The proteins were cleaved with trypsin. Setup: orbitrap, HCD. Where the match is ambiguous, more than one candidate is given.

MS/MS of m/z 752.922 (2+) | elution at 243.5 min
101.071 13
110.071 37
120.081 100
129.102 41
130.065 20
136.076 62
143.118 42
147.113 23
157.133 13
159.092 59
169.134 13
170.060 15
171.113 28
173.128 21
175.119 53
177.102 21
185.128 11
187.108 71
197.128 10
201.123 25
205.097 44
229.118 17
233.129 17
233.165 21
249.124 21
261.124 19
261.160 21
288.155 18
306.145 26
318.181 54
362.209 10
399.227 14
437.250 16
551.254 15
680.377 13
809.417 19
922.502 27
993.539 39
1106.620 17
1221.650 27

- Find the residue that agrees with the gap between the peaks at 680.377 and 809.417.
  The step is 129.040; glutamate (E) has residue mass 129.043 and matches it.

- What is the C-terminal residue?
  Arginine, R.

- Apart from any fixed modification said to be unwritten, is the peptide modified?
  No, there is none to report.

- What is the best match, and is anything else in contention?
  1. GLLDLALEKDYVR (confident, 99%)

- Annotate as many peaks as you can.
  y1 (175.119) | y3 (437.250) | y5 (680.377) | y6 (809.417) | y7 (922.502) | y8 (993.539) | y9 (1106.620) | y10 (1221.650) | b2 (171.113) | b4 (399.227) | a2 (143.118) | imm(Y) (136.076)

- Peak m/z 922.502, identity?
  The signal at m/z 922.502 is annotated y7: the last 7 residues (LEKDYVR), charge 1+.

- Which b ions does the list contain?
  b2 and b4.

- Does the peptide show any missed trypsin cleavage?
  The sequence shows 1: after K9.